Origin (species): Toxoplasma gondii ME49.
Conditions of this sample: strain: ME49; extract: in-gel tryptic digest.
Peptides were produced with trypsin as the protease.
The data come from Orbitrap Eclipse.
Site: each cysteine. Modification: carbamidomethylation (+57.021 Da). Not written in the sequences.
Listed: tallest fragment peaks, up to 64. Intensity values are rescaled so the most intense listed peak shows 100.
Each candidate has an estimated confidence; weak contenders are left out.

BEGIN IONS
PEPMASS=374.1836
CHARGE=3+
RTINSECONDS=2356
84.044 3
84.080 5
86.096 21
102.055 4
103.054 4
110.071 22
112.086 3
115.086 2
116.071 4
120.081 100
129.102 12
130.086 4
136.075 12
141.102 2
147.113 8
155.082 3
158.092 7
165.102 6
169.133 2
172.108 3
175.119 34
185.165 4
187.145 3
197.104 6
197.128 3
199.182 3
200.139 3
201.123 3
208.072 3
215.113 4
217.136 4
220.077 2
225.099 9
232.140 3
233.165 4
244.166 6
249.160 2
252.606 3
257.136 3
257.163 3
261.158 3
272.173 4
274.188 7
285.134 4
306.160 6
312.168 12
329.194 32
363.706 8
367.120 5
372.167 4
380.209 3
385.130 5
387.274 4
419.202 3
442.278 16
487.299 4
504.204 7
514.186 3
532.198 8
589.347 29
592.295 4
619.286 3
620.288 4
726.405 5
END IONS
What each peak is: 175.119: y1, 232.140: y2, 329.194: y3, 165.102: y3++, 442.278: y4, 589.347: y5, 726.405: y6, 363.706: y6++, 532.198: b4, 158.092: y1-NH3, 215.113: y2-NH3, 312.168: y3-NH3, 514.186: b4-H2O, 504.204: a4, 155.082: internal-PG, 197.104: internal-SH-CO, 225.099: internal-SH, 233.165: internal-FL-CO, 261.158: internal-FL, 285.134: internal-HF, 367.120: internal-CSH-H2O, 372.167: internal-SHF, 385.130: internal-CSH, 86.096: Imm-L/I, 110.071: Imm-H, 112.086: Imm-R-NH3, 120.081: Imm-F
Assignment: FCSHFLPGR 0.99
Share of listed intensity explained: 70% | Backbone bonds with an ion: 6 of 8 | Protein match: HTH La-type RNA-binding domain-containing protein (TGME49_263450, S8F886) | Precursor neutral mass: 1119.529 Da | Residues the ladder does not order: F1-S3